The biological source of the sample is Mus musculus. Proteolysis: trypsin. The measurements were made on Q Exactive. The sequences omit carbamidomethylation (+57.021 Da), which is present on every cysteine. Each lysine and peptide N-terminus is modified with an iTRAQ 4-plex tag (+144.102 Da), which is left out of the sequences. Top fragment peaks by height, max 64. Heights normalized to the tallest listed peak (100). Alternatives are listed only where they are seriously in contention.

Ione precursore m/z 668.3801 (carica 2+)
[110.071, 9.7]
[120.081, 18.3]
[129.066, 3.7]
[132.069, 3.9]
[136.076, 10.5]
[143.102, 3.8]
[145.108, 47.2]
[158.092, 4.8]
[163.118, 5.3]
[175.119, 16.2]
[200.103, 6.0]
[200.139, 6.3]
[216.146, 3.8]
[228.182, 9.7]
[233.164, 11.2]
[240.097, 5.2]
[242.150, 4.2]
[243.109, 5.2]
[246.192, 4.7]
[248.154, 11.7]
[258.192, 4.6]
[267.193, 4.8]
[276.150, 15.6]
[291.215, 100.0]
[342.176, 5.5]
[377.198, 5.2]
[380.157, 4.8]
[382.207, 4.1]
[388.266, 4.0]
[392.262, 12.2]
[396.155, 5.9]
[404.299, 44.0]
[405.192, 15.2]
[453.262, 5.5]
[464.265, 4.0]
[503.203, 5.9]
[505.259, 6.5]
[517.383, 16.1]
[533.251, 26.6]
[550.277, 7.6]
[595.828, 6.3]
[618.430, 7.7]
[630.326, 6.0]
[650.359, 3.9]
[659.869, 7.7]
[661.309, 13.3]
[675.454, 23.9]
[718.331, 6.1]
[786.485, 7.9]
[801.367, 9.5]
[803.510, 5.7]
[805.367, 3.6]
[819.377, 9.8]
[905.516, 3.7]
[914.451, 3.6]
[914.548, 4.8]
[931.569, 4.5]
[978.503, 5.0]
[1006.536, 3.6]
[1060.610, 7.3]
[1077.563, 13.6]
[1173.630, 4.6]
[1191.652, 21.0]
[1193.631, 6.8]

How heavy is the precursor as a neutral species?
1334.746 Da, the result of (m/z minus 1.00728) times 2.

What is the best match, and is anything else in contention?
* MEQQGTLLK	high

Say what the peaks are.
{"intact tag": 145.11, "a1": 248.15, "b1": 276.15, "y1": 291.22, "a2": 377.20, "y2": 404.30, "b2": 405.19, "a3": 505.26, "y3": 517.38, "b3": 533.25, "y4": 618.43, "p-NH3++": 659.87, "b4": 661.31, "y5": 675.45, "b5": 718.33, "y6-NH3": 786.49, "b6-H2O": 801.37, "y6": 803.51, "b6": 819.38, "b7-H2O": 914.45, "y7-NH3": 914.55, "y7": 931.57, "y8": 1060.61}

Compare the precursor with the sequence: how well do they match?
Against the calculated m/z of 668.3809, the error is -1.1 ppm.

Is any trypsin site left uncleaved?
No missed cleavages.